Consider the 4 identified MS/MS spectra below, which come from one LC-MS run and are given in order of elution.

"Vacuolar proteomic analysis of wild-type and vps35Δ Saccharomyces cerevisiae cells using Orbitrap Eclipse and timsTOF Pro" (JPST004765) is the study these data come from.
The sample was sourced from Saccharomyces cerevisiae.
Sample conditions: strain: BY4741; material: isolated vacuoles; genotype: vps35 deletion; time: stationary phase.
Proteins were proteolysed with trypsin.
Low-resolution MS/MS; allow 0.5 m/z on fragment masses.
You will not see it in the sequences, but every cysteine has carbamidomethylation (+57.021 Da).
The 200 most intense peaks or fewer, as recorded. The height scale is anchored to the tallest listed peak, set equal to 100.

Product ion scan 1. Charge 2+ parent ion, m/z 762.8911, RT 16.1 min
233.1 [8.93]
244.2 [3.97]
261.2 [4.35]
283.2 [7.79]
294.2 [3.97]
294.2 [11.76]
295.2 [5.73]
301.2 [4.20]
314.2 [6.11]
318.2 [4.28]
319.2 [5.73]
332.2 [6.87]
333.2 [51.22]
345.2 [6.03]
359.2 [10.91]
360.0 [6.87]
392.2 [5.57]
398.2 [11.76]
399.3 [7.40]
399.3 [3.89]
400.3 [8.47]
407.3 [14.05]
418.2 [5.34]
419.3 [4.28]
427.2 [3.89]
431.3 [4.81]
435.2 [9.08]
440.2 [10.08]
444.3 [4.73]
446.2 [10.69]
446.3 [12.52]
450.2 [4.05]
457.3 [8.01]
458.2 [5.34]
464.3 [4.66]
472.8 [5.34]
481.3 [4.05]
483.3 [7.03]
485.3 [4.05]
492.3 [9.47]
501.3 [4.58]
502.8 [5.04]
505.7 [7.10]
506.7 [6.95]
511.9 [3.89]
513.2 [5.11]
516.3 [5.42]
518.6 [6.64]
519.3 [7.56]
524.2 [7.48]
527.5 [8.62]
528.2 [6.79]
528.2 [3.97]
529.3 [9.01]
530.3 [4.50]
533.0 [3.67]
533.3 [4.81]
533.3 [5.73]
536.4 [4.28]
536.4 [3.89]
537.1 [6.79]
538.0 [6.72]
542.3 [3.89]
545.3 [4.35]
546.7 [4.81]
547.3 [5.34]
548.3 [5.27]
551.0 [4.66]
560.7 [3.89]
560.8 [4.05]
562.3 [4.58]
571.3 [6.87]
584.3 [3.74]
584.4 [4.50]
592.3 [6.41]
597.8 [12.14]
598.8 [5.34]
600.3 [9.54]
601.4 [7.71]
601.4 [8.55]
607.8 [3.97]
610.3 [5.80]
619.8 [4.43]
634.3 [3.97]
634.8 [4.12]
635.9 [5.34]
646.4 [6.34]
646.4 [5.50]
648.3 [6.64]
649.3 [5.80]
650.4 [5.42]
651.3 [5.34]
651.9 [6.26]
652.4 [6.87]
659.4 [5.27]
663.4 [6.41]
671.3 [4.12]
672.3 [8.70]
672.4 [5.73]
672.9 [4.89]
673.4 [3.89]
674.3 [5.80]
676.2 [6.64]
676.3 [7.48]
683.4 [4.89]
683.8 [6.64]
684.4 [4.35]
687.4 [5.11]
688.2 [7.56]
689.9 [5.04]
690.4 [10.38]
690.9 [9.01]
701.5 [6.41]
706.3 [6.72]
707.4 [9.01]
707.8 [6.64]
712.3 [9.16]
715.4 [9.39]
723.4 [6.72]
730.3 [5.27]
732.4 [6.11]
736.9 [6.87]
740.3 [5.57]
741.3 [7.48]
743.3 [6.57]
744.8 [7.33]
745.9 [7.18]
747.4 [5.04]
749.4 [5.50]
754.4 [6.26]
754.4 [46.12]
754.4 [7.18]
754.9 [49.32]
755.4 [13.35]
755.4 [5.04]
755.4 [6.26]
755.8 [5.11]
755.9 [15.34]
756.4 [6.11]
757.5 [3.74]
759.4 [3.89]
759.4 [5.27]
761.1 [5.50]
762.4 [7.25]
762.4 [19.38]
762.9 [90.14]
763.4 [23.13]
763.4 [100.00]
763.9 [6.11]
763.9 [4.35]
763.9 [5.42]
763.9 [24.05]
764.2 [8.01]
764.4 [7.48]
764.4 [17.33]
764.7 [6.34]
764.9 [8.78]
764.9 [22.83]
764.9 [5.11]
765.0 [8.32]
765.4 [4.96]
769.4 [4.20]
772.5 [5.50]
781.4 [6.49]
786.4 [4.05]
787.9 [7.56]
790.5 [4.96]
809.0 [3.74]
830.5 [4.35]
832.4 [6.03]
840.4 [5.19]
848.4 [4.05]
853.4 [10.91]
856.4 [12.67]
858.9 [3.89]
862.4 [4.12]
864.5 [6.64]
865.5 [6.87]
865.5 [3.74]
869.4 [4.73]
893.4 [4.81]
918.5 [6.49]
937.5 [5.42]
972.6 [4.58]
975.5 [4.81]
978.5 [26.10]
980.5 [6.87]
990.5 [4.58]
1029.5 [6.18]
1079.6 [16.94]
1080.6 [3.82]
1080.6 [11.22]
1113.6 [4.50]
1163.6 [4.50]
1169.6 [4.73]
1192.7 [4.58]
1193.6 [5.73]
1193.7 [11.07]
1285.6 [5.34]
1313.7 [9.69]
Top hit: FGQLTNSNQQLFK (prob. 0.90)
Ions assigned: b3 333.2, y8 978.5, y9 1079.6, y3 407.3, b4 446.3, y2 294.2, b5-H2O 529.3, a5 519.3, y7 864.5, y5 663.4, y5-NH3 646.4, b5 547.3, b9 990.5, y10 1192.7, b8 862.4, y6-H2O 759.4, y9+i 1080.6

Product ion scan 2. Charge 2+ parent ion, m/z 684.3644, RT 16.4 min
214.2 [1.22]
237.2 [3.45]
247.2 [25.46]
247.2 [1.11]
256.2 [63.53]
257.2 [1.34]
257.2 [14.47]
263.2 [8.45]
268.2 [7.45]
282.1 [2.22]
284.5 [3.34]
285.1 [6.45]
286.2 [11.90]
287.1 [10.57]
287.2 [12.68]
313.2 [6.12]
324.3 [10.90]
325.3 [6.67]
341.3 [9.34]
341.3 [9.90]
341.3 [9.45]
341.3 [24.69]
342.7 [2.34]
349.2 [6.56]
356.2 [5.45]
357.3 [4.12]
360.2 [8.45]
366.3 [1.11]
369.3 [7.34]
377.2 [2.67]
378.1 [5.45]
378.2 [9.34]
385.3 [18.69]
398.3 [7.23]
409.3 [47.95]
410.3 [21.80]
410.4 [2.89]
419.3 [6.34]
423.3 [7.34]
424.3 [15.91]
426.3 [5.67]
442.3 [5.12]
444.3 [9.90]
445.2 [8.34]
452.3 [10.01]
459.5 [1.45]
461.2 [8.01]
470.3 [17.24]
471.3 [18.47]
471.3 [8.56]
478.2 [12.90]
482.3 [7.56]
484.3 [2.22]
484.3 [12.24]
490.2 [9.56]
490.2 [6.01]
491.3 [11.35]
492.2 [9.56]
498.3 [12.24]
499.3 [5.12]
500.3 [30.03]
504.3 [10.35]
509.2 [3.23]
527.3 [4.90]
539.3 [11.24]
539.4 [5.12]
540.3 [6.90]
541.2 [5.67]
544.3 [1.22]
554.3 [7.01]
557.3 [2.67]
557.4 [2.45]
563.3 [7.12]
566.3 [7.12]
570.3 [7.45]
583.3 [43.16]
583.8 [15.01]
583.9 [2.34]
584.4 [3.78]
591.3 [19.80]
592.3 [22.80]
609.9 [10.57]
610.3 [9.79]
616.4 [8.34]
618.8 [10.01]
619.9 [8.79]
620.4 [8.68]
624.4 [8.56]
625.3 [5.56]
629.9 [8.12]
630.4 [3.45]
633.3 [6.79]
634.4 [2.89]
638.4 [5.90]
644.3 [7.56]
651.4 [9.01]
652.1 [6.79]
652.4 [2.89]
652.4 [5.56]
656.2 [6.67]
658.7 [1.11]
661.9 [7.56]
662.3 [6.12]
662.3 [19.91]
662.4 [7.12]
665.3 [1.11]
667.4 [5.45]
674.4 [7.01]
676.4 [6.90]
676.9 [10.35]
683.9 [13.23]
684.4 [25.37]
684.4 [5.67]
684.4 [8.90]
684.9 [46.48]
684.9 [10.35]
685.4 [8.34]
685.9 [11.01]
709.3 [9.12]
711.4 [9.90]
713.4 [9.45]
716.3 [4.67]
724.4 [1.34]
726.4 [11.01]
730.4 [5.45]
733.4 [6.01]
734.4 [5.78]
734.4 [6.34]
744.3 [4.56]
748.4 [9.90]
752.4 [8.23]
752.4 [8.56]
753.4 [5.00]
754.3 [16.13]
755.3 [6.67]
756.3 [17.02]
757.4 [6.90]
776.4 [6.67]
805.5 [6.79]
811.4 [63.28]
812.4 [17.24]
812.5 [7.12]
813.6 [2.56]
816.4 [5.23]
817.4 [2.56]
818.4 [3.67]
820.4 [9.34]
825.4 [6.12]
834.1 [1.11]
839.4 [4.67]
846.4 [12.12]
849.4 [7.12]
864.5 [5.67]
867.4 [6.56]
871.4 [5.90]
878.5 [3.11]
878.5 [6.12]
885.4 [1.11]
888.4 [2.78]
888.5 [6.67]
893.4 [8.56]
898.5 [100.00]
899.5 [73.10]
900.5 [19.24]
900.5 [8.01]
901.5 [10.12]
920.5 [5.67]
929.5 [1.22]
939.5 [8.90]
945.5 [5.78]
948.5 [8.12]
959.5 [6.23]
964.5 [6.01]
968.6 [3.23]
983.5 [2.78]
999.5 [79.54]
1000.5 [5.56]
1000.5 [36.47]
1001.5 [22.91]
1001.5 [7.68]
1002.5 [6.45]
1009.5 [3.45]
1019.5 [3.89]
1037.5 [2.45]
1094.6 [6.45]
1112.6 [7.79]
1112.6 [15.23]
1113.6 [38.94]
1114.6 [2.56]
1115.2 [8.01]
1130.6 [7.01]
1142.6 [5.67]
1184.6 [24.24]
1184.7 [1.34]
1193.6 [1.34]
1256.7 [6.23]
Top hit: LAALTSCEIYVK (prob. 0.99)
Ions assigned: y7 898.5, y8 999.5, y7+i 899.5, b3 256.2, y6 811.4, y3 409.3, y10-H2O(2+) 583.3, y8(2+) 500.3, a4 341.3, y10(2+) 592.3, b5 470.3, y6+i 812.4, y9 1112.6, b8 846.4, b6-H2O 539.3, b5-H2O 452.3, y5 651.4, b4 369.3, y5-H2O 633.3, b9 959.5, y8+i 1000.5, a5 442.3, b6 557.3

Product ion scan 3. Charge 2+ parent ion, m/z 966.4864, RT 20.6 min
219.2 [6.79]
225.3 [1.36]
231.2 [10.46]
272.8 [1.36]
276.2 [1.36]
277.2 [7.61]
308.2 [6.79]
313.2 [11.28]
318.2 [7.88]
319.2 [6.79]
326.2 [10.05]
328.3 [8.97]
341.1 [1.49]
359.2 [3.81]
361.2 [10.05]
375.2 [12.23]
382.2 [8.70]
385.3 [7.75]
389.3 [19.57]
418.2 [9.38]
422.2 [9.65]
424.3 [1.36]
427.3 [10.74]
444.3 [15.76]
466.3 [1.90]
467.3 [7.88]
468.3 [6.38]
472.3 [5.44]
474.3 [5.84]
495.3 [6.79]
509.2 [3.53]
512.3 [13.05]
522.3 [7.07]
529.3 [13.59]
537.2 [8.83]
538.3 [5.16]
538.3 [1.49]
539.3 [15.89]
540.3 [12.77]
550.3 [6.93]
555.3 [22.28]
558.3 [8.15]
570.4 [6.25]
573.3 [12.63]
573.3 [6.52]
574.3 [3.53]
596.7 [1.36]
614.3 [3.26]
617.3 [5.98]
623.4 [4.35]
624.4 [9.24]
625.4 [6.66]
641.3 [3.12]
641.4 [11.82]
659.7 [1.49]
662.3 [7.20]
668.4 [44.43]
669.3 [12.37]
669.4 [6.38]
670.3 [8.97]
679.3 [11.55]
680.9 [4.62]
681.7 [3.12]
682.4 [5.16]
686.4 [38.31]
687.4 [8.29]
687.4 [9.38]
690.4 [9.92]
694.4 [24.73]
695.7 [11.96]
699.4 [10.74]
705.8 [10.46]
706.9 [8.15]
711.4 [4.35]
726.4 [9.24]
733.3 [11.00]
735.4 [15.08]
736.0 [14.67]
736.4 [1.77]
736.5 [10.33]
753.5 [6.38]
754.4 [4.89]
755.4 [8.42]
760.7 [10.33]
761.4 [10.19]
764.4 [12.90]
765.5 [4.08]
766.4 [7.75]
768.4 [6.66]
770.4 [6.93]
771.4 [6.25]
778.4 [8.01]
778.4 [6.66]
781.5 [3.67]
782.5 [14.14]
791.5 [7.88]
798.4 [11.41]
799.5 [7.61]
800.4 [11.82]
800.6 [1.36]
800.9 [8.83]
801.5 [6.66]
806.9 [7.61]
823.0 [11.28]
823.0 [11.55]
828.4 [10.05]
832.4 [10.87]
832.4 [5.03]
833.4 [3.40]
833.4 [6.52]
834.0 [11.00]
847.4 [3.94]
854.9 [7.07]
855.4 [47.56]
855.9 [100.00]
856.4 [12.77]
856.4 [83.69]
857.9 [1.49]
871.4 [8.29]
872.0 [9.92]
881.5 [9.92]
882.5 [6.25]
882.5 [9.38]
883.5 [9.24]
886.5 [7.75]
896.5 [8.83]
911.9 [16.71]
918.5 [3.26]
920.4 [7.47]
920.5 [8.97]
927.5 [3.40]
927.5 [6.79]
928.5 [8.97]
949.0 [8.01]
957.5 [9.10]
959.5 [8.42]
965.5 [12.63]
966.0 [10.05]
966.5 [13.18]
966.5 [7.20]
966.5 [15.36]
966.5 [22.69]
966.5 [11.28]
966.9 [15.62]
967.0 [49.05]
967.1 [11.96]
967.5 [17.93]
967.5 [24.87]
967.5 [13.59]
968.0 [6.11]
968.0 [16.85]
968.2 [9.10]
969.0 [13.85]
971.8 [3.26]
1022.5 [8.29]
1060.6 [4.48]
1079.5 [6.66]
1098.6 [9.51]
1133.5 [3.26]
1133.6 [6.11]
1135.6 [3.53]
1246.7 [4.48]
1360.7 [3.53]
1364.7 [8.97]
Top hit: TQELTLLQSNNDWLEK (prob. 0.90)
Ions assigned: b6-H2O 668.4, b6 686.4, b5-H2O 555.3, y3 389.3, a4 444.3, b7-NH3 782.5, b5 573.3, y5 690.4, parent-H2O(2+) 957.5, b6+i 687.4, y4-NH3 or y9-H2O(2+) 558.3, b8 927.5, y9 1133.6, b4 472.3, y10 1246.7, b3 359.2, b7-H2O 781.5, y7 918.5, b3-H2O 341.1, y2 276.2

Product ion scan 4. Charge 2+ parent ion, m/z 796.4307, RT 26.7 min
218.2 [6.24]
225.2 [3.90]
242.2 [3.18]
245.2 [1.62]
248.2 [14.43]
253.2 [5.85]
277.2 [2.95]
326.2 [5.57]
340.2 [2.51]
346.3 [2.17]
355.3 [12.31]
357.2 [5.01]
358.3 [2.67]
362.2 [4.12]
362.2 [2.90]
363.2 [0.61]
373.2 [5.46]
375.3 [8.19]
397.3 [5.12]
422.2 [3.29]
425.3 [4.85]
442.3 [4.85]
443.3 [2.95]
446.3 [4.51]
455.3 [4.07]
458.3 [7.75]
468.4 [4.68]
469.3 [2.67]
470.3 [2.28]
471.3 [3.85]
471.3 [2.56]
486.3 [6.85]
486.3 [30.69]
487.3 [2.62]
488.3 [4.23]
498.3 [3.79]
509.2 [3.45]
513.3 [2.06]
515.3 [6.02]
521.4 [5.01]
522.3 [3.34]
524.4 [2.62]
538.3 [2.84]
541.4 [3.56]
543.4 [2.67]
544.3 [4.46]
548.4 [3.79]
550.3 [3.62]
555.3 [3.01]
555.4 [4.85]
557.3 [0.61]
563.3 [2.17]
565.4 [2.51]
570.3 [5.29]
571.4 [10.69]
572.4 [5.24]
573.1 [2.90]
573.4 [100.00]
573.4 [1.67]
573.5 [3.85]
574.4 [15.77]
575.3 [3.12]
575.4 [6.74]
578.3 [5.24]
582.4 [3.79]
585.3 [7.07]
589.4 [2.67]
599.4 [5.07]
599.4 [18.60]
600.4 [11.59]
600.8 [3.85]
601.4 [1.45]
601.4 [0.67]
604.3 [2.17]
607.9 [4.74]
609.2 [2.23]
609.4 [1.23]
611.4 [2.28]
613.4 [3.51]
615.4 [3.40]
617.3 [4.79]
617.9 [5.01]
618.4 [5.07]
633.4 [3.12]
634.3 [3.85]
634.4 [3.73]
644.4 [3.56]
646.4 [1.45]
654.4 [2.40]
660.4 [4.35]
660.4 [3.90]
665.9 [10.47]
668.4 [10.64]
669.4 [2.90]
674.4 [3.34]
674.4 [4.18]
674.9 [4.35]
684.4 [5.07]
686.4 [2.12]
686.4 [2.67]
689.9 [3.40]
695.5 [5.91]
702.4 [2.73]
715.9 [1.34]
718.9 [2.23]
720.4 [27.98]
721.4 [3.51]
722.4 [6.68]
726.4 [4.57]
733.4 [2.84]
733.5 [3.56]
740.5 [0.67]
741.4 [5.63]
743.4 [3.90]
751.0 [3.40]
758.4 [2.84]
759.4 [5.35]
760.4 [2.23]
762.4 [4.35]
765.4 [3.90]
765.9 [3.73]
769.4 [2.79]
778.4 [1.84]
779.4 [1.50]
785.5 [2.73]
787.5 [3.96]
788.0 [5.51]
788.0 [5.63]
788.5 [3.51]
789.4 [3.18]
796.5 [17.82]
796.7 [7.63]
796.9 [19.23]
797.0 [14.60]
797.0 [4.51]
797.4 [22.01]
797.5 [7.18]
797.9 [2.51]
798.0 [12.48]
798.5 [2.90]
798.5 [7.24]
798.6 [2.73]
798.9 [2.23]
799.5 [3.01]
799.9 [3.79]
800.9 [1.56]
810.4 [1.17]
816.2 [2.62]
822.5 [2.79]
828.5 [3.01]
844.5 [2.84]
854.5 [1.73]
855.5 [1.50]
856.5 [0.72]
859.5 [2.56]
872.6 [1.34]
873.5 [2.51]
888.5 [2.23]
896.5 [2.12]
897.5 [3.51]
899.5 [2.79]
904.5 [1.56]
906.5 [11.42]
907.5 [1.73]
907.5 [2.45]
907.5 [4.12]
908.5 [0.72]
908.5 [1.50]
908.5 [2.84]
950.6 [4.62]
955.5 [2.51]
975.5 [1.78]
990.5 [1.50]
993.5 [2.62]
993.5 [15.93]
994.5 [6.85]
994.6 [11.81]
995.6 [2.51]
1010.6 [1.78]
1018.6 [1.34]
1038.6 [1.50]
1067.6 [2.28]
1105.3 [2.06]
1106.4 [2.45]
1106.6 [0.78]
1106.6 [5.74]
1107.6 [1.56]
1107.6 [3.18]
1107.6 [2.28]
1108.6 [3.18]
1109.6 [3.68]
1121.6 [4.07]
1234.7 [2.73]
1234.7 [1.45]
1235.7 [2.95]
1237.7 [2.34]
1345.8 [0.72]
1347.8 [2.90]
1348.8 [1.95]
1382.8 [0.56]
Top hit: LMLQISWFPIDTK (prob. 0.99)
Ions assigned: y5 573.4, b4 486.3, y6 720.4, b5 599.4, y8 993.5, y2 248.2, y7 906.5, a5 571.4, b6-H2O 668.4, y8+i 994.5, y9 1106.6, y5-H2O 555.4, b4-H2O 468.4, b5-NH3 582.4, y6+i 721.4, y11 1347.8, y6-H2O 702.4, y10 1234.7, b6 686.4, b4+i 487.3, b3-H2O 340.2, y7-H2O 888.5, y11+i 1348.8, y7+i 907.5, y9+i 1107.6